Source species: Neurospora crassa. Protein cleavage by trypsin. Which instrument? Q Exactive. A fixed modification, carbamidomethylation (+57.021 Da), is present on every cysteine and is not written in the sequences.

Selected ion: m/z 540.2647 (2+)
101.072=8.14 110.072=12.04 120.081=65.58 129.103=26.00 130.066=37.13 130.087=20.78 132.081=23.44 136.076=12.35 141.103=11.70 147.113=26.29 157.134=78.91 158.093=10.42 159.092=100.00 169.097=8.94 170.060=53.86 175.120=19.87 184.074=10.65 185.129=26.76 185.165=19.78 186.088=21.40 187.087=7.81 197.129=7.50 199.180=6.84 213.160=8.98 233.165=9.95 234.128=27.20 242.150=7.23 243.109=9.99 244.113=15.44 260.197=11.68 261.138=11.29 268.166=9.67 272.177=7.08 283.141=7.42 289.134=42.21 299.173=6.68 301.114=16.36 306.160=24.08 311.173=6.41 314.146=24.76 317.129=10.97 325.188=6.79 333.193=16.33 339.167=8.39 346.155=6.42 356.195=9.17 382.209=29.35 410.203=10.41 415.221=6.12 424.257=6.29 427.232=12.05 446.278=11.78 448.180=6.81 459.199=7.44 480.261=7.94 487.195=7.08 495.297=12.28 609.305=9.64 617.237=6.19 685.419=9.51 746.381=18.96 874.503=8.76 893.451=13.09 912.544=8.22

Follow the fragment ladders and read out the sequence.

Precursor m/z 540.2647 at 2+ works out to 1078.515 Da neutral mass.

y ladder as read from the C-terminus, with water plus a proton (19.018) as the base:
y1 147.113: +128.095 = K
y2 260.197: +113.084 = L/I
y3 446.278: +186.081 = W
y? 746.381: +300.103 = maybe H + Y, or N + W; order not shown
y? 893.451: +147.070 = F
From the last y ion to the whole peptide (MH+): 186.07 = W

What the steps support is WF[300.103 Da]WLK; they leave the rest open. I and L are not distinguished.

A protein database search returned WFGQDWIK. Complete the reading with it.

The gap of 300.103 is GQD, calculated 300.107.
Its calculated mass is 1078.524 Da, and the precursor gives 1078.515.

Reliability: 0.90
Marked peaks:
| m/z | ion |
|---|---|
| 147.11 | y1 |
| 260.20 | y2 |
| 446.28 | y3 |
| 746.38 | y6 |
| 893.45 | y7 |
| 129.10 | y1-H2O |
| 130.09 | y1-NH3 |
| 617.24 | b5-NH3 |
| 306.16 | a2 |
| 301.11 | internal-GQD |
| 448.18 | internal-FGQD |
| 487.20 | internal-GQDW |
| 101.07 | imm(Q) |
| 120.08 | imm(F) |
| 159.09 | imm(W) |